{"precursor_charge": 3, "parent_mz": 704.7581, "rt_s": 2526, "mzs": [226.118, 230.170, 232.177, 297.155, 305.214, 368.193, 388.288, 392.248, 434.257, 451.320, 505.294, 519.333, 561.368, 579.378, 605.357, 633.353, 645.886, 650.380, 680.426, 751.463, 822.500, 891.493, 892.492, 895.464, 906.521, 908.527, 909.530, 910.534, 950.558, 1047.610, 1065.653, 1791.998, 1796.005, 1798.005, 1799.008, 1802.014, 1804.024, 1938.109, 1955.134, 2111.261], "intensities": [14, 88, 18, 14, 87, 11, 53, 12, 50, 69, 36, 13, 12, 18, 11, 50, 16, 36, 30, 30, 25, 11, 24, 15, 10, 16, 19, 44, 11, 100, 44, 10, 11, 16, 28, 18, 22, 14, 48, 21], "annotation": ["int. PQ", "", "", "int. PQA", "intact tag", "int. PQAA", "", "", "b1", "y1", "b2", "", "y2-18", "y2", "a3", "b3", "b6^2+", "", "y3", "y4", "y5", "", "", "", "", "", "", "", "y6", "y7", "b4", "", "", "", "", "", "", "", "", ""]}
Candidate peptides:
1. (tmtpro)-EAQK(tmtpro)PQAATQK(tmtpro) - confident
Modifications: a TMTpro tag on the N-terminus, a TMTpro tag on K4 and a TMTpro tag on K11; Theoretical neutral mass: 2111.2520 Da; Error: +0.2 ppm; Bond coverage: 10 of 10; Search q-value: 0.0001; Protein match: SURP and G-patch domain-containing protein 1 (Sugp1, Q8CH02); Residues: 240-250; Observed mass: 2111.252 Da

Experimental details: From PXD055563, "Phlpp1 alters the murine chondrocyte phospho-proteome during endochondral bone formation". Sample: Mus musculus. Sample conditions: material: chondrocytes; extract: total protein (unenriched); fraction: 08. The peptides come from proteins digested with trypsin. The data come from Orbitrap Fusion Lumos.